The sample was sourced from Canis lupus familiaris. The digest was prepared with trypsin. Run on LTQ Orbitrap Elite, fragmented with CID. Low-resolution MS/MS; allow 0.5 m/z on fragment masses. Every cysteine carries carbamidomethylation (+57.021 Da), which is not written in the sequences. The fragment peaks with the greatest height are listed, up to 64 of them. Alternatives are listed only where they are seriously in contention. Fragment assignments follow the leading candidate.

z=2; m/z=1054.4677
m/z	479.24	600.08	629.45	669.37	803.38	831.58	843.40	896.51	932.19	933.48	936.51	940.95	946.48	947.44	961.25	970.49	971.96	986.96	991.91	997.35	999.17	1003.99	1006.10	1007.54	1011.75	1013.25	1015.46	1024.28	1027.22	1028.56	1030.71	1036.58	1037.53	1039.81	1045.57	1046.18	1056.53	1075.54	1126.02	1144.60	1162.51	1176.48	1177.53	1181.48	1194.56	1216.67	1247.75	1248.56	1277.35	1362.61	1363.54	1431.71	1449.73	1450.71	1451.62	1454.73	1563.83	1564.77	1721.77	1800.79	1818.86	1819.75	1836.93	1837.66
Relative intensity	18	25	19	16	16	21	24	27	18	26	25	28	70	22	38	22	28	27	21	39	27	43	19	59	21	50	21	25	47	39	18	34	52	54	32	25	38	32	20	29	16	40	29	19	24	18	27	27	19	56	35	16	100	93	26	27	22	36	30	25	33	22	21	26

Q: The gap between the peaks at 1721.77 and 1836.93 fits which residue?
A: Spacing 115.16 -> aspartate (D), residue mass 115.03.

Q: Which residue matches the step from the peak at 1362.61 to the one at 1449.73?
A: The match is serine (S): gap 87.12, residue mass 87.03.

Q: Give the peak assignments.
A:
629.45: y5
831.58: y7
843.40: b9-H2O
946.48: y8
947.44: y8 iso1
1015.46: b11-H2O
1045.57: parent-H2O²⁺
1075.54: y9
1144.60: b12-H2O
1162.51: b12
1176.48: y10
1177.53: y10 iso1
1362.61: y12
1363.54: y12 iso1
1431.71: y13-H2O
1449.73: y13
1450.71: y13 iso1
1721.77: b17
1818.86: b18-H2O
1836.93: b18

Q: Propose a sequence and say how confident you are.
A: AVSSNSLSDATEDDSLEDPR (0.99)

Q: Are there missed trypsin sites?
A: No site was missed.